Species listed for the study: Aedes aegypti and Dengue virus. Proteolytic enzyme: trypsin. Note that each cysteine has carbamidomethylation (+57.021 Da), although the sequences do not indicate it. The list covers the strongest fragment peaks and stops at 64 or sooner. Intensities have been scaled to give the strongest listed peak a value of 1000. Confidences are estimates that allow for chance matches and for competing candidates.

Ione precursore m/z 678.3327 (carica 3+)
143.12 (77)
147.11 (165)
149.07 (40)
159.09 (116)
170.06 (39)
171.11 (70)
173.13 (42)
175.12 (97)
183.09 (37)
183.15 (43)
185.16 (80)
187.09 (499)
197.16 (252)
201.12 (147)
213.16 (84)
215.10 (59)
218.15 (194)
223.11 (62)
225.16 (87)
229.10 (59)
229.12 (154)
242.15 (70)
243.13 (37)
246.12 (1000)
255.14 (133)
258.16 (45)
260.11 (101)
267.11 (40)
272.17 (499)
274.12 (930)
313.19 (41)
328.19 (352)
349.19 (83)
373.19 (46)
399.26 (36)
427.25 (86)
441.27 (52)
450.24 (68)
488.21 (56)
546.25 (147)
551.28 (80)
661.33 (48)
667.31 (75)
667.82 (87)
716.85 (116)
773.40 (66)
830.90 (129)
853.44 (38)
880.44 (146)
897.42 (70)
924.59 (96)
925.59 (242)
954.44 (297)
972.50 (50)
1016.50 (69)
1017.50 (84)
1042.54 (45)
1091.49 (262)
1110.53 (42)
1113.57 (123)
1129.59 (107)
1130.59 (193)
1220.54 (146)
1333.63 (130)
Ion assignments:
y1 +K	147.11
y2 +A	218.15
y3 +M	349.19
y4 +T	450.24
y5 +T	551.28
y8 +SCV	897.42
y9 +G	954.44
y10 +H	1091.49
y10++	546.25
y11 +E	1220.54
y12 +L	1333.63
y12++	667.31
y13++ +V	716.85
y14++ +I	773.40
y15++ +D	830.90
y16++ +V	880.44
b2 +SW	274.12
b3 +V	373.19
b4 +D	488.21
y2-NH3	201.12
a2	246.12
internal-IV-CO	185.16
internal-IV	213.16
internal-VD	215.10
internal-DI	229.12
internal-LE	243.13
internal-CV	260.11
internal-EH	267.11
internal-VDI	328.19
internal-VDIV	427.25
internal-DIVL	441.27
imm. W	159.09
y12++ iso1	667.82
Possible peptides:
1. SWVDIVLEHGSCVTTMAK 0.99
Modified residues: only the fixed ones
Monoisotopic mass: 2031.9758 Da
Precursor error: +0.2 ppm
Backbone bonds with an ion: 14 of 17
Observed mass: 2031.976 Da